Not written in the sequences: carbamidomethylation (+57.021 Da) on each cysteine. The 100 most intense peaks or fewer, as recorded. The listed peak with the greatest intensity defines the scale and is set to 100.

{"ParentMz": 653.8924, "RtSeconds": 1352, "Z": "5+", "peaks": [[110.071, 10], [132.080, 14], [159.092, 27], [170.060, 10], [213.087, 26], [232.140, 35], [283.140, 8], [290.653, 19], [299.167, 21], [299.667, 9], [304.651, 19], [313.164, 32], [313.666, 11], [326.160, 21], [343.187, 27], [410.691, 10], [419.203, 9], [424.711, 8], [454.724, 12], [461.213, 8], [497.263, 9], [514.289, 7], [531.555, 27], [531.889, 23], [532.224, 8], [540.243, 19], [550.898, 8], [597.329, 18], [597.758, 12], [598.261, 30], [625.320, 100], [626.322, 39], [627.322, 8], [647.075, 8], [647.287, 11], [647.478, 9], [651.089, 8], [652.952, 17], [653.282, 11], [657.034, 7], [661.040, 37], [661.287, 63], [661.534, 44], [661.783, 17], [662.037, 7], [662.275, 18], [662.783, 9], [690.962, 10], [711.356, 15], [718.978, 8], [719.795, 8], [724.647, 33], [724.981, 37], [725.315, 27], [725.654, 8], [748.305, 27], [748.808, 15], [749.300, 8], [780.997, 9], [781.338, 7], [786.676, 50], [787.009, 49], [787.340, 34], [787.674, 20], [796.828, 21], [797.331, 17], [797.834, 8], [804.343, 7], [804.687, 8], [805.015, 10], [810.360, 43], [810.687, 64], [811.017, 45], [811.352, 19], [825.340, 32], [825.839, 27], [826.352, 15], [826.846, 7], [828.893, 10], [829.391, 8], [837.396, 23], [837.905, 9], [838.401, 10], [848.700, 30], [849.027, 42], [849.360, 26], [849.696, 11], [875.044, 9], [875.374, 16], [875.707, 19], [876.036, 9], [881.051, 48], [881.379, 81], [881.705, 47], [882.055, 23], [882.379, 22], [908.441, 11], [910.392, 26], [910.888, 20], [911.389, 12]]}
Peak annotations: 110.071 (imm. H), 159.092 (imm. W), 213.087 (int PD), 232.140 (y2), 283.140 (int PGQ), 304.651 (b5-17^2), 313.164 (b5^2), 313.666 (b5^2 isotope), 326.160 (b2-17), 343.187 (b2), 410.691 (b7-17^2), 419.203 (b7^2), 424.711 (y7^2), 454.724 (b8^2), 461.213 (y4), 497.263 (b4), 531.555 (y14^3), 531.889 (y14^3 isotope), 532.224 (y14^3 2nd isotope), 540.243 (y9^2), 597.329 (a5), 597.758 (y10^2), 598.261 (y5), 625.320 (b5), 626.322 (b5 isotope), 627.322 (b5 2nd isotope), 662.275 (y11^2), 690.962 (y19^3), 711.356 (y6), 719.795 (y12^2), 724.647 (y20^3), 724.981 (y20^3 isotope), 725.315 (y20^3 2nd isotope), 725.654 (y20^3 3rd isotope), 748.305 (y13^2), 748.808 (y13^2 isotope), 786.676 (y21^3), 787.009 (y21^3 isotope), 787.340 (y21^3 2nd isotope), 787.674 (y21^3 3rd isotope), 796.828 (y14^2), 797.331 (y14^2 isotope), 797.834 (y14^2 2nd isotope), 810.360 (y22^3), 825.340 (y15^2), 825.839 (y15^2 isotope), 828.893 (b15-17^2), 829.391 (b15-17^2 isotope), 837.396 (b7), 838.401 (b7 isotope), 848.700 (y23^3), 849.027 (y23^3 isotope), 849.360 (y23^3 2nd isotope), 849.696 (y23^3 3rd isotope), 881.051 (y24^3), 881.379 (y24^3 isotope), 908.441 (b8), 910.392 (y17^2), 910.888 (y17^2 isotope), 911.389 (y17^2 2nd isotope)
Peptide matches:
#1 WRPGQPDAWTNHGLGPGDEDCAHLHNDGR, firm
PTMs: only the fixed ones
Formula: C138H197N47O45S
Explained intensity: 67%
Bonds covered: 21 of 28
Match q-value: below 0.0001
Measured neutral mass: 3264.426 Da
Stretches of unproven order: W1-R2, P3-G4, N11-H12, G13-L14, C21-A22, N26-D27, G28-R29

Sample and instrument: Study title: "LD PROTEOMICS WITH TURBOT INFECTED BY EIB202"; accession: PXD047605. Material from Scophthalmus maximus was analysed. The sample: material: liver lipid droplets; time: 48 hours post-injection; treatment: PBS injection (control). Digested with trypsin. Precursors were fragmented using HCD; instrument: Q Exactive HF.